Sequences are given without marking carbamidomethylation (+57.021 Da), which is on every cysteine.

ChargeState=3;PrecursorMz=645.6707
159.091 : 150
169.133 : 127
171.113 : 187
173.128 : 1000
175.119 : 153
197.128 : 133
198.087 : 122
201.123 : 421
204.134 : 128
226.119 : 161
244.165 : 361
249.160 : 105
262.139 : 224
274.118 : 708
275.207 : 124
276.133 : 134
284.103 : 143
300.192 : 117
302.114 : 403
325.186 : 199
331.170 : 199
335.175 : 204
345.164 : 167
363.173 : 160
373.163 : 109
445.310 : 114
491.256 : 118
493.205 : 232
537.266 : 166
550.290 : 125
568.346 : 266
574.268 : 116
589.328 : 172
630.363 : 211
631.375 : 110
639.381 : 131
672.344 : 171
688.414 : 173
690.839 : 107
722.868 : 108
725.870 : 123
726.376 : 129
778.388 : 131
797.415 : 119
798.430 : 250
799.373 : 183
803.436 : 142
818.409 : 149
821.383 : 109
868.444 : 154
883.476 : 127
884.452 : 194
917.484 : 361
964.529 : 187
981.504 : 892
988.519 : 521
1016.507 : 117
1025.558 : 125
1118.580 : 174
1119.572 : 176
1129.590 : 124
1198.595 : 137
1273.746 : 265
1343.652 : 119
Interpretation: SLVANPSHLEAADPVVMGK, probability 0.99
Elemental formula: C84H139N23O27S
Matched intensity: 22%
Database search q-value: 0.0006
Protein: 2-oxoglutarate dehydrogenase complex component E1 (OGDH, Q02218)
Taxon: Homo sapiens
Measured neutral mass: 1933.990 Da
Order taken from the database: S1-L2, A4-N5, P6-H8, E10-A11, A12-D13, P14-V16, G18-K19
Identified fragments:
a2 173.128
b2 201.123
y2 204.134
b3 300.192
y3 335.175
y6 630.363
y14++ 725.870
y14++ isotope 726.376
y16++ 818.409
y10 1016.507
b11 1119.572
y11 1129.590

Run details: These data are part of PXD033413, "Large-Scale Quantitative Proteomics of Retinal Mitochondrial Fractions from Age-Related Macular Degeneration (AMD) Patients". The material is from Homo sapiens. The sample: material: retinal pigment epithelium, organelle-enriched fraction; clinical group: early AMD (Minnesota Grading System stage 2). Proteolysis: trypsin. Recorded on Orbitrap Fusion Lumos.